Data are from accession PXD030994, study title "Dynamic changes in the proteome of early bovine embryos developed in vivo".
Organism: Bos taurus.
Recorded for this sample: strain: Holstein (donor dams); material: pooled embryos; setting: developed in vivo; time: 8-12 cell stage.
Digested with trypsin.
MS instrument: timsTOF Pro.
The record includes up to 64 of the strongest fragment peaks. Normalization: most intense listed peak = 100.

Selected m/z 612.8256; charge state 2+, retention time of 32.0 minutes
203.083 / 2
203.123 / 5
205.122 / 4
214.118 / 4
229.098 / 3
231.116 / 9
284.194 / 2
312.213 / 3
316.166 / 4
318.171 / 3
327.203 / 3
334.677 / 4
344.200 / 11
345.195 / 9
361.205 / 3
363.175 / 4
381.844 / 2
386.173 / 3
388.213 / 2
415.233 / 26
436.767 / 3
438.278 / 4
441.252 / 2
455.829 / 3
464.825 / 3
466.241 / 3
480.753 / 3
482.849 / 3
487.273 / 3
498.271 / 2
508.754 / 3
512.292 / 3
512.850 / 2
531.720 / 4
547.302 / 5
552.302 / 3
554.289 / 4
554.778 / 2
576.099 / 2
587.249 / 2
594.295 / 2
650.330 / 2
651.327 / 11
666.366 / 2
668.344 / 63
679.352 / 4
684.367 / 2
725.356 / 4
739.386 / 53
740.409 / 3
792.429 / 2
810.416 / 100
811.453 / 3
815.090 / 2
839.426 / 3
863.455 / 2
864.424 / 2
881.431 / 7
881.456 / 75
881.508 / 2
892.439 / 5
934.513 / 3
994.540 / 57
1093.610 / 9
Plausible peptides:
  MVLAAAGGLEHR [secure]
Modified residues: none
Formula: C52H89N17O15S
Precursor error: -6.4 ppm
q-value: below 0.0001
Protein: Cytochrome b-c1 complex subunit 1, mitochondrial (UQCRC1, P31800)
Position in protein: 229-240
Organism: Bos taurus
Precursor neutral mass: 1223.637 Da
Residues whose order the peaks leave open: G7-R12
Identified fragments:
810.42  y8
881.46  y9
668.34  y6
994.54  y10
739.39  y7
415.23  b4
344.20  b3
651.33  y6-NH3
1093.61  y11
231.12  b2
203.12  a2
547.30  y11²⁺
214.12  int AAA
334.68  y6²⁺
327.20  int LAAA
284.19  int VLA
863.46  y9-H2O
864.42  y9-NH3
650.33  y6-H2O
594.30  y5-NH3